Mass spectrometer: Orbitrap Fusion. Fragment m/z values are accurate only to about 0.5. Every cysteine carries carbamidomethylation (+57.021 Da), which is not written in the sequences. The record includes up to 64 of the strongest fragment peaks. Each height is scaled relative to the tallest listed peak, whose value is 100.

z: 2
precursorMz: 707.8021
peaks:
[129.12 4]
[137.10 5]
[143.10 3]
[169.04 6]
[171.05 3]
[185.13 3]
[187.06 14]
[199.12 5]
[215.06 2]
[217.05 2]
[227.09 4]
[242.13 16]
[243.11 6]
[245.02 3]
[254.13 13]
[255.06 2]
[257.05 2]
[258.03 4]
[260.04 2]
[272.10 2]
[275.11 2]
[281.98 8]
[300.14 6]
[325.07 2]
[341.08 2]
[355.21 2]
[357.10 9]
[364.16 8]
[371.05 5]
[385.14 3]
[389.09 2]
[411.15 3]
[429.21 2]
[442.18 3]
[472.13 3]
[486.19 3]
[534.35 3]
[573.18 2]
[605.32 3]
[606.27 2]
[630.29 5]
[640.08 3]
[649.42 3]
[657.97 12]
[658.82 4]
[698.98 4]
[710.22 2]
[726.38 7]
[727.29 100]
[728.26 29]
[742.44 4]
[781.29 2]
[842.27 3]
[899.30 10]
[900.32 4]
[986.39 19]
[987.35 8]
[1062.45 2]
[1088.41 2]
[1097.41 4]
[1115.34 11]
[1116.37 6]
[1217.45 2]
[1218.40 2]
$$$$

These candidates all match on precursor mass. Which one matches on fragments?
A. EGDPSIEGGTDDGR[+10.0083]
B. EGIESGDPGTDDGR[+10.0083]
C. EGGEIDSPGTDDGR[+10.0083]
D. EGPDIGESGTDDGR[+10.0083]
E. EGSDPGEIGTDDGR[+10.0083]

Candidate B, EGIESGDPGTDDGR[+10.0083].

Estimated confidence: 0.99
Annotated peaks:
ion	m/z
y7	727.29
y7 isotope	728.26
y10	986.39
y2	242.13
b2	187.06
y11	1115.34
y9	899.30
y3	357.10
y10 isotope	987.35
y7++	364.16
b3	300.14
y11 isotope	1116.37
b2-H2O	169.04
y6	630.29
y11-H2O	1097.41
y9 isotope	900.32
y4	472.13
b4-H2O	411.15
y1	185.13
a3	272.10
b4	429.21
y7-NH3	710.22